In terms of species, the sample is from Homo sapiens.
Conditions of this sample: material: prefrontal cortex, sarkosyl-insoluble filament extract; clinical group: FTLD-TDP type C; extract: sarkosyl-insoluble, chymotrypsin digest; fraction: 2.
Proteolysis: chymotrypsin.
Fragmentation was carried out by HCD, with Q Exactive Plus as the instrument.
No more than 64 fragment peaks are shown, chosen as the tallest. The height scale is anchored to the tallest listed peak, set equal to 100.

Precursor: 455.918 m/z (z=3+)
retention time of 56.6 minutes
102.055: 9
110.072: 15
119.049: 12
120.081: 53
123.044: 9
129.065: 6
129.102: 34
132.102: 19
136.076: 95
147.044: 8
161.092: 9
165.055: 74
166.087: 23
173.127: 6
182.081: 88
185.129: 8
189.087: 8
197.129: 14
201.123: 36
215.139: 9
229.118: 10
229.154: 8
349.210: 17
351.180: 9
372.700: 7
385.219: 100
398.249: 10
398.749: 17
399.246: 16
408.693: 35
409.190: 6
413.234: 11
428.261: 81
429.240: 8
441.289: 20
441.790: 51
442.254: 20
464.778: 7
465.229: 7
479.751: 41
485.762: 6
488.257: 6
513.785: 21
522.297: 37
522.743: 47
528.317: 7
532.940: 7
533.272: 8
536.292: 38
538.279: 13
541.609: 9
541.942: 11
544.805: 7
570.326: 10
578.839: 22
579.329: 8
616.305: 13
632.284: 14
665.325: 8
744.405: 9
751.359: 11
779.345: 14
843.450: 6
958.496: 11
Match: TSVRGDKVDILY (high, 99%)
Theoretical neutral mass: 1364.7300 Da | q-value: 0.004 | Protein match: FACT complex subunit SPT16 (SUPT16H, Q9Y5B9) | Neutral mass: 1364.732 Da
Fragment matches:
  182.08 y1
  189.09 b2
  616.31 b6
  744.41 b7
  372.70 b7++
  958.50 b9
  479.75 b9++
  536.29 b10++
  413.23 b8-H2O++
  161.09 a2
  136.08 Imm-Y